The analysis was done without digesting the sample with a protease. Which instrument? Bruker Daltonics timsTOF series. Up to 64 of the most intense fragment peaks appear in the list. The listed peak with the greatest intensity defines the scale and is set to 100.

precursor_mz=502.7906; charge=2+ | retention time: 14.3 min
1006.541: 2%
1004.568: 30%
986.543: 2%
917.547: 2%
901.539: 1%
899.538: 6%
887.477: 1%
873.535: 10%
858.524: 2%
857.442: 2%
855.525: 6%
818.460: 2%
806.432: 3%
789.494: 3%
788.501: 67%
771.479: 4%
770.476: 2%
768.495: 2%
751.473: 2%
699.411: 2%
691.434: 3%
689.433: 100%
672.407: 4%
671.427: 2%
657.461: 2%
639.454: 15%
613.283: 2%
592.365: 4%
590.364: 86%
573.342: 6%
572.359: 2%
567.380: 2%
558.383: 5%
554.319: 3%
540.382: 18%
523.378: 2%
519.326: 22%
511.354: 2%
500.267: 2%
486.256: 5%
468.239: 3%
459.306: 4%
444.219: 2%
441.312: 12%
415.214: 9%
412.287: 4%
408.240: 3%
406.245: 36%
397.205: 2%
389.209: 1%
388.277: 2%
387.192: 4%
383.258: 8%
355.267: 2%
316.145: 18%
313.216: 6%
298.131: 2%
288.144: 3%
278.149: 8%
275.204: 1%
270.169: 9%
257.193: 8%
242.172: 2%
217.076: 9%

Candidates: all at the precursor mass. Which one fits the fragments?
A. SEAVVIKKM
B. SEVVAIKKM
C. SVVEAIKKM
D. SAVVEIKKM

Selected: B, SEVVAIKKM. Compare the matched b and y ions: 9 for A, 12 for B, 9 for C and 6 for D.

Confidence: 0.99
Peak annotations:
| m/z | ion |
|---|---|
| 217.076 | b2+ |
| 257.193 | KK internal |
| 278.149 | y2+ |
| 298.131 | b3-H2O+ |
| 313.216 | AIK internal |
| 316.145 | b3+ |
| 383.258 | VVAI internal |
| 397.205 | b4-H2O+ |
| 406.245 | y3+ |
| 412.287 | VAIK internal |
| 415.214 | b4+ |
| 441.312 | AIKK internal |
| 468.239 | b5-H2O+ |
| 486.256 | b5+ |
| 519.326 | y4+ |
| 573.342 | y5-NH3+ |
| 590.364 | y5+ |
| 672.407 | y6-NH3+ |
| 689.433 | y6+ |
| 771.479 | y7-NH3+ |
| 788.501 | y7+ |
| 789.494 | y7+ 13C |
| 855.525 | b8+ |
| 899.538 | y8-H2O+ |
| 917.547 | y8+ |
| 1004.568 | prec+ |